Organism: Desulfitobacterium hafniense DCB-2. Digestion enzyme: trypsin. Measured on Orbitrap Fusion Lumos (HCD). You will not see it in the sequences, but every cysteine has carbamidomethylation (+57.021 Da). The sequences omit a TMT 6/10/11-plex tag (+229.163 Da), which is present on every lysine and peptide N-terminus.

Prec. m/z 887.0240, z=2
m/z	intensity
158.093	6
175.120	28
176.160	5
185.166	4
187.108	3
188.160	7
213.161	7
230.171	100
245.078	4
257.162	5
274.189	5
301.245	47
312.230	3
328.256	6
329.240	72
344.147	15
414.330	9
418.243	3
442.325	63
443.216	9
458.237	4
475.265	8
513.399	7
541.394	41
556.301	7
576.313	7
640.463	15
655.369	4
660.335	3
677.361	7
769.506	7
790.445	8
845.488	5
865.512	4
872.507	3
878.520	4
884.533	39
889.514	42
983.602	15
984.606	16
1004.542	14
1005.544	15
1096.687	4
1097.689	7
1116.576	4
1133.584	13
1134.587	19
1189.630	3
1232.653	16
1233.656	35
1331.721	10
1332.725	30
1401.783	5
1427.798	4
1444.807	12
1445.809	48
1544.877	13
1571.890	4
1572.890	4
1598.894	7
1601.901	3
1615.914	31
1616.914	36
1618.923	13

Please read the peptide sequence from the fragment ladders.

The precursor has m/z 887.0240 and charge 2+, which gives a neutral mass of 1772.033 Da.

Here is the y series, read from the C-terminus and starting from water plus a proton (19.018):
y1 175.120: +156.102 = R
y2 274.189: +99.069 = V
y4 418.243: +144.054 = possibly G + S
y5 475.265: +57.022 = G
y6 576.313: +101.048 = T
y7 677.361: +101.048 = T
y8 790.445: +113.084 = L/I
y9 889.514: +99.069 = V
y10 1004.542: +115.028 = D
y11 1133.584: +129.042 = E
y12 1232.653: +99.069 = V
y13 1331.721: +99.068 = V
y14 1444.807: +113.086 = L/I
Remaining mass between the last y ion and MH+: 328.23 = V with the terminal +229.16

Series: b; read from: N-terminus; start: a proton (1.007):
b1 329.240: +328.233 = V with the terminal +229.16
b2 442.325: +113.085 = L/I
b3 541.394: +99.069 = V
b4 640.463: +99.069 = V
b5 769.506: +129.043 = E
b6 884.533: +115.027 = D
b7 983.602: +99.069 = V
b8 1096.687: +113.085 = L/I

That gives VLVVEDVLTTG<144.054>VR; these steps do not settle the rest. Read L as L or I.

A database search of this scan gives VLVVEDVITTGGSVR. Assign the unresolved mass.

- GS: calculated 144.053, observed 144.054
Peptide mass: 1772.025 Da (calculated).

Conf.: very high
Fragment assignments:
y1-NH3	158.093
y1	175.120
int(LV-CO)	185.166
int(SV)	187.108
int(LV)	213.161
whole tag	230.171
int(ED)	245.078
y2-NH3	257.162
y2	274.189
a1	301.245
int(LVV)	312.230
b1	329.240
int(VED)	344.147
a2	414.330
y4	418.243
b2	442.325
int(VVED)	443.216
y5-NH3	458.237
y5	475.265
a3	513.399
b3	541.394
y6	576.313
b4	640.463
y7-NH3	660.335
y7	677.361
b5	769.506
y8	790.445
b6	884.533
y9	889.514
b7	983.602
b7 M+1	984.606
y10	1004.542
y10 M+1	1005.544
b8	1096.687
y11	1133.584
y12	1232.653
y13	1331.721
y14	1444.807